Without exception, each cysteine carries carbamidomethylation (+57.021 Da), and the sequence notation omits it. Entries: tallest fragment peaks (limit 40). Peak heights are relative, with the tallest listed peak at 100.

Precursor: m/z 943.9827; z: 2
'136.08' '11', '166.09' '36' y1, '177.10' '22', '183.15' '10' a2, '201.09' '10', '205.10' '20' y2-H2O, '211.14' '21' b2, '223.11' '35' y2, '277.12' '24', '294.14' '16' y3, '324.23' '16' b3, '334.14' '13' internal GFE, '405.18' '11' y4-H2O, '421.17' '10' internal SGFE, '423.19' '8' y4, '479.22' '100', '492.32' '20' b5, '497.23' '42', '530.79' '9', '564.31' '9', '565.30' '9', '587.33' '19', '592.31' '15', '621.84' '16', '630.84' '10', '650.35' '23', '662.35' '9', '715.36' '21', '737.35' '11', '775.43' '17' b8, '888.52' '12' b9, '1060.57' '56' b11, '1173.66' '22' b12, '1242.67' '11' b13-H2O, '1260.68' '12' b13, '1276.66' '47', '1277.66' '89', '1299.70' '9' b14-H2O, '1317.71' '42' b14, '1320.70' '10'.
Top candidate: IPIPAPADLGDLSGFEAGF (very strong)
Monoisotopic mass: 1885.9462 Da
Mass error: +2.5 ppm
Explained intensity: 44%
Cleavage: one end was not made by the enzyme
Residues whose order the peaks leave open: I1-P2, P4-A5, P6-D8, G10-D11

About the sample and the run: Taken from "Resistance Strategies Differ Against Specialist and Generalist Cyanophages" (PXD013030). Enzyme used for proteolysis: trypsin. Mass spectrometer Q Exactive, fragmentation HCD.